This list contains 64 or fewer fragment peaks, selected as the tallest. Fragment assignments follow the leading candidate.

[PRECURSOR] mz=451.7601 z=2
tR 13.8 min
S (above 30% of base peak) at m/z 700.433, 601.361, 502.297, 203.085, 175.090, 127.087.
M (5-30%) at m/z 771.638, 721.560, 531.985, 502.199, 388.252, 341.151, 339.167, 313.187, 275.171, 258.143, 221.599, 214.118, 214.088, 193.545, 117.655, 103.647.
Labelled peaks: a2 at 175.090 | b2 at 203.085 | VN internal at 214.118 | y2-NH3 at 258.143 | y2 at 275.171 | VVN internal at 313.187 | y3 at 388.252 | y4 at 502.297 | y5 at 601.361 | y6 at 700.433
Leading candidate: AMVVNIQK
Probability: 99%
Not ruled out: none
Molecular formula: C39H71N11O11S; Precursor mass error: +0.1 ppm; From protein: NADP-dependent glyceraldehyde-3-phosphate dehydrogenase (CPZ25_001000, A0A4P9C3U5); Location: 484-491; Measured neutral mass: 901.506 Da; Residues whose order the peaks leave open: A1-M2, Q7-K8

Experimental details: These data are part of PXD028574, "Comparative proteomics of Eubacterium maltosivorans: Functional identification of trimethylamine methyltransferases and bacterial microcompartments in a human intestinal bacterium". Source organism: Eubacterium maltosivorans. Sample conditions: material: cells; medium: basal medium with 2.5 g/L peptone and 2.5 g/L yeast extract; time: late exponential phase. For digestion, trypsin was used. Tandem mass spectra were obtained on Orbitrap Exploris 480 by means of HCD fragmentation.